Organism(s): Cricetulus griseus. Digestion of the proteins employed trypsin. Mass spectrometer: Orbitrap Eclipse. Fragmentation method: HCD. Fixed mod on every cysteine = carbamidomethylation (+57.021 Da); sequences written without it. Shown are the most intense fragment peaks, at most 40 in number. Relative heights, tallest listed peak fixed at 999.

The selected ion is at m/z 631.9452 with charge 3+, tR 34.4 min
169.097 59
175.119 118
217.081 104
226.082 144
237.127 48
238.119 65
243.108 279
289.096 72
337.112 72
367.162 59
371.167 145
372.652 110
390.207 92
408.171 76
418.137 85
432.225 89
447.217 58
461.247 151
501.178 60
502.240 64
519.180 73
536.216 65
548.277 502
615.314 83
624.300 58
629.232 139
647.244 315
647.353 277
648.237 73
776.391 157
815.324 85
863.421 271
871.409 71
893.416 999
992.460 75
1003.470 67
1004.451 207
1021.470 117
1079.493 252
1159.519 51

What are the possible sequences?
CQETQPASESEVSASQR
ID confidence: 0.99

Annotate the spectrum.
{"169.097": "int(PA)", "175.119": "y(1)", "217.081": "int(SE)", "289.096": "b(2)", "390.207": "y(3)", "418.137": "b(3)", "461.247": "y(4)", "501.178": "b(4)-H2O", "519.180": "b(4)", "548.277": "y(5)", "624.300": "y(12)(2+)", "629.232": "b(5)-H2O", "647.244": "b(5)", "647.353": "y(6)", "776.391": "y(7)", "815.324": "b(7)", "863.421": "y(8)", "992.460": "y(9)", "1079.493": "y(10)"}

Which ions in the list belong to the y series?
y1, y3, y4, y5, y6, y7, y8, y9, y10 and y12.

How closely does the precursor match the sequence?
That is an error of -1.7 ppm, since the calculated m/z is 631.9463.

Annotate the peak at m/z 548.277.
m/z 548.277, ion y(5), the last 5 residues (SASQR), charge 1+.

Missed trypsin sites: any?
Zero missed sites.